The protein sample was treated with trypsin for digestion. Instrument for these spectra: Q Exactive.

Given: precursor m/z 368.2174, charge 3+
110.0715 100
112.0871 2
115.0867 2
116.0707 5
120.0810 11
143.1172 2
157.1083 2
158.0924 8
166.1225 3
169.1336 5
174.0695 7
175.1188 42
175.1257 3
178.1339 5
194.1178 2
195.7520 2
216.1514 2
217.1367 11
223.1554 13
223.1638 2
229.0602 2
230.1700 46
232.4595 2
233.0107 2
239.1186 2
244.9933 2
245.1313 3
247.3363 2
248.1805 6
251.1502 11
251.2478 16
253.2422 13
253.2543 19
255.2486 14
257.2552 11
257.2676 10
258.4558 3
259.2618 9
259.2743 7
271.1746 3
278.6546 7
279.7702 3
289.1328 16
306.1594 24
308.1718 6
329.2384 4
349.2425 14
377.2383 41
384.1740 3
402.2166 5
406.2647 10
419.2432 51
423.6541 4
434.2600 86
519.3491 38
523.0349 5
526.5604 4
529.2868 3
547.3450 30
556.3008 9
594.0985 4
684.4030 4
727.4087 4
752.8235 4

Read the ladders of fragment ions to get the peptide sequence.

The precursor m/z of 368.2174 at charge 3+ translates to a neutral mass of 1101.630 Da.

Take water plus a proton (19.018) as the start and read the y series from the C-terminus:
y1 175.1188: +156.1010 = R
y2 306.1594: +131.0406 = M
y3 419.2432: +113.0838 = L/I
y4 556.3008: +137.0576 = H
From the last y ion up to MH+: 546.34 = a gap that this step does not resolve

Starting from a proton (1.007), the b series reads from the N-terminus:
b1 377.2383: +376.2310 = F with the terminal +229.16
b2 434.2600: +57.0217 = G
b3 547.3450: +113.0850 = L/I
b4 684.4030: +137.0580 = H
Last b ion to MH+ minus water: 400.22 = a gap that this step does not resolve

This spectrum was matched to [TMT6plex]-FGIHIMR, which has a computed mass of 1101.632 Da. The steps do not tell L from I, so the letters chosen there are not shown by the ladders.

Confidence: confident, 99%
Assigned peaks: 110.0715 imm. H, 112.0871 imm. R-NH3, 120.0810 imm. F, 157.1083 y1-H2O, 158.0924 y1-NH3, 175.1188 y1, 217.1367 internal IM-CO, 223.1554 internal IH-CO, 230.1700 tag ion, 245.1313 internal IM, 251.1502 internal IH, 278.6546 y4²⁺, 289.1328 y2-NH3, 306.1594 y2, 308.1718 internal GIH, 349.2425 a1, 377.2383 b1, 402.2166 y3-NH3, 406.2647 a2, 419.2432 y3, 434.2600 b2, 519.3491 a3, 547.3450 b3, 556.3008 y4, 684.4030 b4